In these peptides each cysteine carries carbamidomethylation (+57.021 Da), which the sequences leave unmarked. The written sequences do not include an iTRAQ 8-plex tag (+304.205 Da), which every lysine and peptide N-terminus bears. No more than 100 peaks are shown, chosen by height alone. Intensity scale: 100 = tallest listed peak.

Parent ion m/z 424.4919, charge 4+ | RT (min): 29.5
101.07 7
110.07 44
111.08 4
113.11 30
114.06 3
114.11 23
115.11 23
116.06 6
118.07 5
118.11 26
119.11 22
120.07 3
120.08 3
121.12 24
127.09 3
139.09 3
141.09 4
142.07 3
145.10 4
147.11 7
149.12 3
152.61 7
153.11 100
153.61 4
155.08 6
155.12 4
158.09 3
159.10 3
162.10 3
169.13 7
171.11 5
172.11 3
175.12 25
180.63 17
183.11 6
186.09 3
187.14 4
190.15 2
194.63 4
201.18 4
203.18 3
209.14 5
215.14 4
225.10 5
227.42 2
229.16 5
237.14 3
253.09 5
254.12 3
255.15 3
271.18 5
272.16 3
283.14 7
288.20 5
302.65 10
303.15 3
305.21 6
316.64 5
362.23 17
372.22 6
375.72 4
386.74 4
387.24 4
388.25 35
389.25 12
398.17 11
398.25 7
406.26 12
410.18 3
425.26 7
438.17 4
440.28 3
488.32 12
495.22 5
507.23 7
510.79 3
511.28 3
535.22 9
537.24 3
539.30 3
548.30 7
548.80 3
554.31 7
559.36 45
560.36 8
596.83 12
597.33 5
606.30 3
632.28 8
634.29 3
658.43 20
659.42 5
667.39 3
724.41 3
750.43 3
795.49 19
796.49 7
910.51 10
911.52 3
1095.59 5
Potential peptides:
- TPPGQDHVAVTIR - 0.99
Modified residues: only the fixed ones | Monoisotopic mass: 1693.9418 Da | Precursor error: -2.0 ppm | Bond coverage: 10 of 12 | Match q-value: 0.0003 | Residues whose order the peaks leave open: G4-Q5, V10-T11
Identified fragments:
m/z 175.12: y1
m/z 288.20: y2
m/z 488.32: y4
m/z 559.36: y5
m/z 658.43: y6
m/z 795.49: y7
m/z 398.25: y7 2+
m/z 910.51: y8
m/z 1095.59: y10
m/z 548.30: y10 2+
m/z 596.83: y11 2+
m/z 406.26: b1
m/z 158.09: y1-NH3
m/z 271.18: y2-NH3
m/z 372.22: y3-NH3
m/z 510.79: y9-H2O 2+
m/z 511.28: y9-NH3 2+
m/z 539.30: y10-H2O 2+
m/z 272.16: internal AVT
m/z 283.14: internal PGQ
m/z 398.17: internal PGQD
m/z 438.17: internal GQDH
m/z 495.22: internal PPGQD
m/z 535.22: internal PGQDH
m/z 632.28: internal PPGQDH
m/z 634.29: internal PGQDHV
m/z 101.07: immonium Q
m/z 110.07: immonium H
m/z 113.11: reporter
m/z 114.11: reporter
m/z 115.11: reporter
m/z 118.11: reporter
m/z 119.11: reporter
m/z 121.12: reporter
m/z 111.08: immonium H isotope
m/z 548.80: y10 2+ isotope
m/z 560.36: y5 isotope
m/z 597.33: y11 2+ isotope
m/z 659.42: y6 isotope
m/z 796.49: y7 isotope

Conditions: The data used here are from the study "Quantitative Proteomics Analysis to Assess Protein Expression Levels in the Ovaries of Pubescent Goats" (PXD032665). Biological source: Capra hircus. The sample: strain: Anhui white goat; material: ovary; itraq mix: prepubertal and pubertal ovaries. Protease used: trypsin. Instrument: Q Exactive HF.